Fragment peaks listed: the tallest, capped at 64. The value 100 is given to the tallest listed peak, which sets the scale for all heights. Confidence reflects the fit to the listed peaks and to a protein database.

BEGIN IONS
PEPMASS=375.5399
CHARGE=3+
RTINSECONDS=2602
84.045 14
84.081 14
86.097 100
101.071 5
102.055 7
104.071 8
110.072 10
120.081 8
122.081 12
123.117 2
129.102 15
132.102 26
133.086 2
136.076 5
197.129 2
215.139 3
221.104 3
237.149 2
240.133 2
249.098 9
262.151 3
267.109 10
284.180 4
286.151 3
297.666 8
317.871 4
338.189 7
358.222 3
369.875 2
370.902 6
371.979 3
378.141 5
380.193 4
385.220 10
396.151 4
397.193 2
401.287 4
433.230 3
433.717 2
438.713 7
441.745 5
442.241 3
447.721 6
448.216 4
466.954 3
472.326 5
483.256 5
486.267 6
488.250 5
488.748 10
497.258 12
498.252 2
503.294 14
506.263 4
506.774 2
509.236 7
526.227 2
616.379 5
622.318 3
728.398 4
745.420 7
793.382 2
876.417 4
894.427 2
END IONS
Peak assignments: y1 = 132.102 | y4 = 503.294 | y5 = 616.379 | y6 = 745.420 | y7 2+ = 441.745 | y8 2+ = 506.263 | b3 = 380.193 | b4 = 509.236 | b5 = 622.318 | b8 2+ = 497.258 | y4-NH3 = 486.267 | y6-NH3 = 728.398 | y7-NH3 2+ = 433.230 | b8-H2O 2+ = 488.250 | b8-NH3 2+ = 488.748 | a2 = 215.139 | internal EH-H2O = 249.098 | internal EH = 267.109 | internal EHE-H2O = 378.141 | internal EHE = 396.151 | imm(E-H2O) = 84.045 | imm(L/I) = 86.097 | imm(Q) = 101.071 | imm(E) = 102.055 | imm(H) = 110.072
Sequence: LEHELQSRL (0.99)
Elemental formula: C48H81N15O16
Share of listed intensity explained: 60%
Backbone bonds with an ion: 6 of 8
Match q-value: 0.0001
Organism: Homo sapiens
Order taken from the database: Q6-R8

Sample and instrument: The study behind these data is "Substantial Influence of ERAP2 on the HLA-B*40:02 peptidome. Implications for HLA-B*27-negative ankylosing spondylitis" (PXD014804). The origin of the sample is Homo sapiens. Sample conditions: strain: HMy2.C1R transfected with HLA-B*40:02; material: B lymphoblastoid cells; extract: HLA class I-bound peptides (W6/32 immunoaffinity, acid elution). These peptides were analyzed without prior protease digestion. Fragmentation: HCD; instrument: Q Exactive.